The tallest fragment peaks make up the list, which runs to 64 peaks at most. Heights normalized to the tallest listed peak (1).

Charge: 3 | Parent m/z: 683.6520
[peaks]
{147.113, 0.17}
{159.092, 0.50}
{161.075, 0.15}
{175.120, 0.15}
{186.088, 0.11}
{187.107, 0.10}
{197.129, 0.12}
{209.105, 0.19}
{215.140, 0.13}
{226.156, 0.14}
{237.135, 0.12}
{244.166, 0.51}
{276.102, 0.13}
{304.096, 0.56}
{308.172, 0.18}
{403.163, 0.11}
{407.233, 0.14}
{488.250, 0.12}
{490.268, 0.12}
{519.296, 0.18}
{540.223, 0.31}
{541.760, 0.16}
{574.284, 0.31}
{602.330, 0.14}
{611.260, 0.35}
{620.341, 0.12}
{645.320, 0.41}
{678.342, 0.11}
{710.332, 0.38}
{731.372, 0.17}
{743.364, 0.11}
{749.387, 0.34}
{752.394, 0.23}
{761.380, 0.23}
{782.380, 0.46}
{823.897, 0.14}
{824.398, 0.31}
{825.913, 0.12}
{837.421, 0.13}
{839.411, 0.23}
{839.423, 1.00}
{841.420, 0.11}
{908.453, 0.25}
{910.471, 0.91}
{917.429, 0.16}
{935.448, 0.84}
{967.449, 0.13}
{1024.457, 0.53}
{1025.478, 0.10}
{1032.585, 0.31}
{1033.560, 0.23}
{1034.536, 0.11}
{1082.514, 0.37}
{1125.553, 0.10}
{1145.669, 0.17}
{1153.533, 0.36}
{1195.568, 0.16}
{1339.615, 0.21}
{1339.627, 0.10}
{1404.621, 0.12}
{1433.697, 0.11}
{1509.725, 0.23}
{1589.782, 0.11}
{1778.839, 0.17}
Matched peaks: 147.113 y1, 244.166 y2, 574.284 y5, 645.320 y6, 782.380 y7, 839.411 y8, 1025.478 y9, 1082.514 y10, 541.760 y10^2, 1153.533 y11, 1339.615 y12, 1509.725 y14, 823.897 y15^2, 304.096 b2, 403.163 b3, 540.223 b4, 611.260 b5, 710.332 b6, 967.449 b8, 1024.457 b9, 1404.621 b12, 226.156 y2-H2O, 161.075 a1, 276.102 a2, 209.105 int HA, 237.135 int VH, 308.172 int VHA, 159.092 imm W
ID: (cam)-MDVHAVWAGWGHASENPK (30%); or MD(cam)VHAVWAGWGHASENPK (30%); or M(cam)DVHAVWAGWGHASENPK (10%); or something unlisted (30%)
The site of the modification is ambiguous.

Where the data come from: Derived from Sordaria macrospora. Conditions of this sample: material: mycelium; medium: Sordaria Westergaard's medium with 50 nM biotin and 40 mg/L arginine; time: 4 days growth; treatment: biotin boost 10 µM, 30 min; extract: biotin affinity purification (Strep-Tactin). Proteolysis was carried out with trypsin. Measurements were performed with Q Exactive HF as the instrument. Peaks come from MaxQuant's processed lists, in which most multiply charged fragments are given as 1+.